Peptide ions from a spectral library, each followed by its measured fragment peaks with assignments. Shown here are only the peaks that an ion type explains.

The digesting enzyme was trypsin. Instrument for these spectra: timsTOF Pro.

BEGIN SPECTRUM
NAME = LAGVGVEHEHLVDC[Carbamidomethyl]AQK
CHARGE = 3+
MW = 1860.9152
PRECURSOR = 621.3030
|MZ|rel. int.|annotation|
|---:|---:|---:|
|258.140|10|y(2)-17|
|485.733|12|y(8)^2|
|506.228|33|y(4)|
|559.933|11|y(15)^3|
|571.795|11|b(11)^2|
|618.787|22|y(10)^2|
|619.293|22|y(10)^2+i|
|674.801|11|y(11)-17^2|
|683.313|26|y(11)^2|
|720.330|11|y(6)|
|732.838|16|y(12)^2|
|752.342|11|y(13)-18^2|
|761.345|59|y(13)^2|
|802.374|11|y(14)-17^2|
|839.391|83|y(15)^2|
|865.903|11|y(16)-18^2|
|866.392|11|y(16)-17^2|
|874.916|79|y(16)^2|
|875.417|100|y(16)^2+i|
|1099.505|13|y(9)|
END SPECTRUM
Match confidence: secure, 99%

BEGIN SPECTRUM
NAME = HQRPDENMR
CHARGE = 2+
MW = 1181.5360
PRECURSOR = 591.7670
|MZ|rel. int.|annotation|
|---:|---:|---:|
|266.122|13|b(2)|
|289.130|16|y(2)-17|
|382.172|8|b(6)^2|
|420.194|28|y(3)|
|422.222|20|b(3)|
|439.197|9|b(7)^2|
|459.207|5|y(7)^2|
|504.713|6|b(8)^2|
|514.721|6|y(8)-17^2|
|523.241|23|y(8)^2|
|549.239|90|y(4)|
|582.762|19|p-18^2|
|583.256|100|p-17^2|
|617.270|9|b(5)-17|
|634.303|43|b(5)|
|647.234|7|y(5)-17|
|664.270|9|y(5)|
|744.288|16|y(6)-17|
|761.315|88|y(6)|
|763.345|20|b(6)|
|860.355|14|b(7)-17|
|877.377|15|b(7)|
|900.399|18|y(7)-17|
|1028.460|7|y(8)-17|
END SPECTRUM
Match confidence: secure, 99%

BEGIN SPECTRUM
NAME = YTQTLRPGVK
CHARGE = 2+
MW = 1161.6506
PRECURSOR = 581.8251
|MZ|rel. int.|annotation|
|---:|---:|---:|
|237.124|12|a(2)|
|335.216|14|y(6)^2|
|382.244|12|y(4)-18|
|400.252|24|y(4)|
|441.259|30|y(8)-17^2|
|491.289|14|y(9)-18^2|
|494.220|14|b(4)|
|500.294|39|y(9)^2|
|556.350|37|y(5)|
|572.818|12|p-18^2|
|652.411|9|y(6)-17|
|669.435|27|y(6)|
|770.477|100|y(7)|
|860.462|8|b(7)|
|880.516|11|y(8)-18|
|881.505|8|y(8)-17|
|898.539|82|y(8)|
|999.579|26|y(9)|
END SPECTRUM
Match confidence: secure, 99%